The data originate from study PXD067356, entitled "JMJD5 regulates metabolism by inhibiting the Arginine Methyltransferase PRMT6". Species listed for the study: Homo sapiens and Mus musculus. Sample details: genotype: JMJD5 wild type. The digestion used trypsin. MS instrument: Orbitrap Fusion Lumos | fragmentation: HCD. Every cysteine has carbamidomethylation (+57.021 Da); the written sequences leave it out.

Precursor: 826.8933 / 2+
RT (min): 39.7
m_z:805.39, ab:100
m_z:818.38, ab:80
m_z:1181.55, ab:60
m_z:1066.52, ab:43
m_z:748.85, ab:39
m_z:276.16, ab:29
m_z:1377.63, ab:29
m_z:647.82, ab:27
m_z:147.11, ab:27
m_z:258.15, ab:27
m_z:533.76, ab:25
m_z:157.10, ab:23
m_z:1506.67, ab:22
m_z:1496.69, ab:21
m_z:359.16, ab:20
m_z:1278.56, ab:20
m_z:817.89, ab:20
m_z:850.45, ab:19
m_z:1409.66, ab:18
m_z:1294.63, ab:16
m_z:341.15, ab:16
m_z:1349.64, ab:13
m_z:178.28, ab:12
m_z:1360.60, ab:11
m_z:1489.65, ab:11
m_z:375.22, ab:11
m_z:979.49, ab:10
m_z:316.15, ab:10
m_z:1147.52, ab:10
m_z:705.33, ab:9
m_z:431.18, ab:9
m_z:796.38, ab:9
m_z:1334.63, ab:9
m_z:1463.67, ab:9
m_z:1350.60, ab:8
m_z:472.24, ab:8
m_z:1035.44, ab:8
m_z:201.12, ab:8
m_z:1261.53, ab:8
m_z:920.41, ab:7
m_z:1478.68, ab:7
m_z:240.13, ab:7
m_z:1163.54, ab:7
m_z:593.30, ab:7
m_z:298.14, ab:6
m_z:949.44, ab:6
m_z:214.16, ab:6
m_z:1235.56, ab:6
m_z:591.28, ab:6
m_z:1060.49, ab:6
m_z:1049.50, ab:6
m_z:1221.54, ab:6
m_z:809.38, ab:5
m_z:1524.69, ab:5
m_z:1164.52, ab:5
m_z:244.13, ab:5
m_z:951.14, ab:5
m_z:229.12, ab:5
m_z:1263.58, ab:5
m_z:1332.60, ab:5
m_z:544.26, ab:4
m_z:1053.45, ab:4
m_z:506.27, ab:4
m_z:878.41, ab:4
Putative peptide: [Carbamyl]-LSDLDSETRSMVEK - moderate
Neutral mass: 1651.772 Da
Fragment ions: 818.38 (precursor-NH3^2), 1181.55 (y_10), 1066.52 (y_9), 748.85 (y_13^2), 276.16 (y_2), 1377.63 (b_12), 647.82 (y_11^2), 147.11 (y_1), 258.15 (y_2-H2O), 533.76 (y_9^2), 157.10 (b_1), 1506.67 (b_13), 1496.69 (y_13), 359.16 (b_3), 1278.56 (b_11), 817.89 (precursor-H2O^2), 850.45 (y_7), 1409.66 (y_12), 1294.63 (y_11), 341.15 (b_3-H2O), 1349.64 (a_12), 1360.60 (b_12-NH3), 1489.65 (b_13-NH3), 375.22 (y_3), 979.49 (y_8), 316.15 (internal SDL), 1147.52 (b_10), 705.33 (y_12^2), 431.18 (internal SDLD), 472.24 (b_4), 201.12 (internal DL-CO), 1261.53 (b_11-NH3), 1478.68 (y_13-H2O), 1163.54 (y_10-H2O), 593.30 (y_5), 298.14 (internal SDL-H2O), 591.28 (y_10^2), 1060.49 (b_9), 1049.50 (y_9-NH3), 1164.52 (y_10-NH3), 244.13 (b_2), 229.12 (internal DL), 506.27 (y_4)